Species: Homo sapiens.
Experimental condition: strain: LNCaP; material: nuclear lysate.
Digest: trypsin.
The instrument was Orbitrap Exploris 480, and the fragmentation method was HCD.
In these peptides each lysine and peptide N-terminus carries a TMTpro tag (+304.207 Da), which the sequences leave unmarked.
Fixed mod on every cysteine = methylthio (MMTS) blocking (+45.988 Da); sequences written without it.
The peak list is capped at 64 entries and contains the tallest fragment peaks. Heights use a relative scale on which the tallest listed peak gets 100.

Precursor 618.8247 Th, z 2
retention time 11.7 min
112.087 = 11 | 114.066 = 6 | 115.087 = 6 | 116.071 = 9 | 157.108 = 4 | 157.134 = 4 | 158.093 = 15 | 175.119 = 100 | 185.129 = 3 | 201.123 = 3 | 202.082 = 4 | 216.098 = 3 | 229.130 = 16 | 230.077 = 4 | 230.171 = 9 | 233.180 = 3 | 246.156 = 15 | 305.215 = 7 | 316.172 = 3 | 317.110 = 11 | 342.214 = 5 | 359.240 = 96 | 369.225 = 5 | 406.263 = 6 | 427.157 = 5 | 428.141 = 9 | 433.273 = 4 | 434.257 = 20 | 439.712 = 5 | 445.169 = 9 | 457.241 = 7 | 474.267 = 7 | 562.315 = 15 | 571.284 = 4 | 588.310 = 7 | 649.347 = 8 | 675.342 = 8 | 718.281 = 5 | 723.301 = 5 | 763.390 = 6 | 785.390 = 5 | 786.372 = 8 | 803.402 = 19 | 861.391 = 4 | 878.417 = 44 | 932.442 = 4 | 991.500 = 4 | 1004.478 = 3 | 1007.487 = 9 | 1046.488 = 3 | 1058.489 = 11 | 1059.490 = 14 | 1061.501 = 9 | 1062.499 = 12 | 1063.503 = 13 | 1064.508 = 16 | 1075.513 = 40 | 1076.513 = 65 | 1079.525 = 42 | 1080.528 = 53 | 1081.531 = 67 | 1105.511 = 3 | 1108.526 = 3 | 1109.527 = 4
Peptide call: EQSNDIAR, probability 99%
Mods: only the fixed ones; Monoisotopic mass: 1235.6431 Da; Matched intensity: 52%; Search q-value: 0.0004; Protein match: Chromobox protein homolog 5 (CBX5, P45973); Protein positions: 108-115; Protein's organism: Homo sapiens; Order taken from the database: none
Ions assigned:
112.09,immonium R-NH3
157.11,y(1)-H2O
157.13,int IA-CO
158.09,y(1)-NH3
175.12,y(1)
185.13,int IA
202.08,int SN
216.10,int QS
229.13,y(2)-NH3
230.08,int ND
246.16,y(2)
305.22,tag ion
317.11,int SND
342.21,y(3)-NH3
359.24,y(3)
406.26,a(1)
434.26,b(1)
445.17,int QSND
457.24,y(4)-NH3
474.27,y(4)
562.32,b(2)
571.28,y(5)-NH3
588.31,y(5)
649.35,b(3)
675.34,y(6)
763.39,b(4)
785.39,y(7)-H2O
786.37,y(7)-NH3
803.40,y(7)
861.39,b(5)-NH3
878.42,b(5)
991.50,b(6)